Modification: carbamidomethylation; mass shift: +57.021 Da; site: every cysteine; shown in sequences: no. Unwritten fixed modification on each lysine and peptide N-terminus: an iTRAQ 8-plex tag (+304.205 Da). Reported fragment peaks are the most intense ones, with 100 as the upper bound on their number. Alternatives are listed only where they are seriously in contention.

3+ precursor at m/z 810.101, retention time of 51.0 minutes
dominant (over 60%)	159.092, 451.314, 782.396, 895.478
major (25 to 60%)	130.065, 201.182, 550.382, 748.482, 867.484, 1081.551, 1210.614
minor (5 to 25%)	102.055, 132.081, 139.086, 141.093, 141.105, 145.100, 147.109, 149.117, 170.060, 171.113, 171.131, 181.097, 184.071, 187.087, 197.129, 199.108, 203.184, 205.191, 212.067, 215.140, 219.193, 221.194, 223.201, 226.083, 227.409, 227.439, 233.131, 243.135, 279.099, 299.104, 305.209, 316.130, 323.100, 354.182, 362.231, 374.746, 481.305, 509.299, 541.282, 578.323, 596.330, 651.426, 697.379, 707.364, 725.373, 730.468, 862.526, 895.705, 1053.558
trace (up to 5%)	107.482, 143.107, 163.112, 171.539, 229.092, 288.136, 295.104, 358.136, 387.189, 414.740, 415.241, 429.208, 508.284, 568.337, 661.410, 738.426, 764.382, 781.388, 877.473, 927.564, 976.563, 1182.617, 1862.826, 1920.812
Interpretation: GFSEGLWEIENNPTVK [99%]
Monoisotopic mass: 2427.2895 Da; Share of listed intensity explained: 63%; Bond coverage: 14 of 15; Order not shown by the fragments: I9-E10
Annotation: b6 = 895.478; imm(W) = 159.092; b5 = 782.396; y1 = 451.314; y4 = 748.482; a6 = 867.484; b8 = 1210.614; y2 = 550.382; b7 = 1081.551; b2 = 509.299; b4 = 725.373; whole tag = 305.209; y3 = 651.426; b1 = 362.231; imm(E) = 102.055; a7 = 1053.558; b3 = 596.330; internal GL = 171.113; a2 = 481.305; internal PT = 199.108; a4 = 697.379; y5 = 862.526; b3-H2O = 578.323; internal PT-H2O = 181.097; y4++ = 374.746; y4-H2O = 730.468; b4-H2O = 707.364; a3 = 568.337; b6-H2O = 877.473; b5-H2O = 764.382; internal NN = 229.092; internal LWE = 429.208; internal ENN = 358.136; y6 = 976.563

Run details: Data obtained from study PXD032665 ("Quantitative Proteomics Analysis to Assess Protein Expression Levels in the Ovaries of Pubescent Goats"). Species: Capra hircus. Recorded for this sample: strain: Anhui white goat; material: ovary; itraq mix: prepubertal and pubertal ovaries. Protease for the digest: trypsin. MS instrument: Q Exactive HF.